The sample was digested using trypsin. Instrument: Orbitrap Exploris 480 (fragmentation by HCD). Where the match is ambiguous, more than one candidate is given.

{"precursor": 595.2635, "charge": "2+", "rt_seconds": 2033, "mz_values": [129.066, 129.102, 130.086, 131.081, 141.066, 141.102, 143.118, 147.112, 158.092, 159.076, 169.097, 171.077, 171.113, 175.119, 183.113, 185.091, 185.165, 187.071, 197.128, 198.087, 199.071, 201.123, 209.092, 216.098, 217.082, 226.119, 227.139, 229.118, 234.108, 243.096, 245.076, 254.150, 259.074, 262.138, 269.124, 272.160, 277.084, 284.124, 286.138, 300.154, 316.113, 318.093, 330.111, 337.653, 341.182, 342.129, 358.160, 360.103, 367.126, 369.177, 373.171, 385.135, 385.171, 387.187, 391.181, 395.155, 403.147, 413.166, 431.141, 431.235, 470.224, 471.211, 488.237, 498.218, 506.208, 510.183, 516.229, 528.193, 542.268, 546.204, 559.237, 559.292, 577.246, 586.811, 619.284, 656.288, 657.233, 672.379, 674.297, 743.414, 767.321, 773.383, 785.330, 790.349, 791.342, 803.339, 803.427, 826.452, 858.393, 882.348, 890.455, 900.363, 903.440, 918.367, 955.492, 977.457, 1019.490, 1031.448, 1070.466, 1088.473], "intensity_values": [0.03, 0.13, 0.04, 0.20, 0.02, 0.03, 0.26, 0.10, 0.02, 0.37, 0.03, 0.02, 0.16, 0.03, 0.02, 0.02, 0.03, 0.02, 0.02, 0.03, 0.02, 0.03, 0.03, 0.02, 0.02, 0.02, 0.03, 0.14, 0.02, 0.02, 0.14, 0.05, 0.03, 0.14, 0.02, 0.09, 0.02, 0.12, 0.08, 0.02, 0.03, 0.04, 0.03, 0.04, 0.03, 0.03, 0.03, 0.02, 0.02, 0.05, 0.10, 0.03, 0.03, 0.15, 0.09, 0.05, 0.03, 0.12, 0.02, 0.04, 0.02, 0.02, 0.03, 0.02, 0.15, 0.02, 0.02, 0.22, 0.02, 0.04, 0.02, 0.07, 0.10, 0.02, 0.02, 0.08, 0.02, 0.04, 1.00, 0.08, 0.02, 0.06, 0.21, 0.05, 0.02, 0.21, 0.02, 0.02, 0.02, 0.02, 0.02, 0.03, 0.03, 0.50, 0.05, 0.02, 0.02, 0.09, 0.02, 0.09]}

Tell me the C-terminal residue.
Lysine, written K.

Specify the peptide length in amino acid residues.
Number of residues: 11.

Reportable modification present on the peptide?
No, none to report.

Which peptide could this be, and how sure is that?
1. TGLDEPADEDK (99%)

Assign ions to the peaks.
129.102 (y1-H2O); 130.086 (y1-NH3); 131.081 (a2); 141.066 (b2-H2O); 141.102 (internal PA-CO); 143.118 (internal GL-CO); 147.112 (y1); 159.076 (b2); 169.097 (internal PA); 171.113 (internal GL); 187.071 (internal AD); 201.123 (internal LD-CO); 217.082 (internal DE-CO); 229.118 (internal LD); 245.076 (internal DE); 254.150 (b3-H2O); 262.138 (y2); 272.160 (b3); 284.124 (internal PAD); 286.138 (internal GLD); 316.113 (internal ADE); 337.653 (y6 2+); 342.129 (internal DEP); 358.160 (internal LDE); 360.103 (internal DED); 369.177 (b4-H2O); 373.171 (y3-H2O); 387.187 (b4); 391.181 (y3); 413.166 (internal DEPA); 431.141 (internal ADED); 488.237 (a5); 498.218 (b5-H2O); 506.208 (y4); 516.229 (b5); 528.193 (internal PADED); 559.237 (y5-H2O); 577.246 (y5); 656.288 (y6-H2O); 674.297 (y6); 785.330 (y7-H2O); 803.339 (y7); 900.363 (y8-H2O); 918.367 (y8); 1031.448 (y9); 1070.466 (y10-H2O); 1088.473 (y10)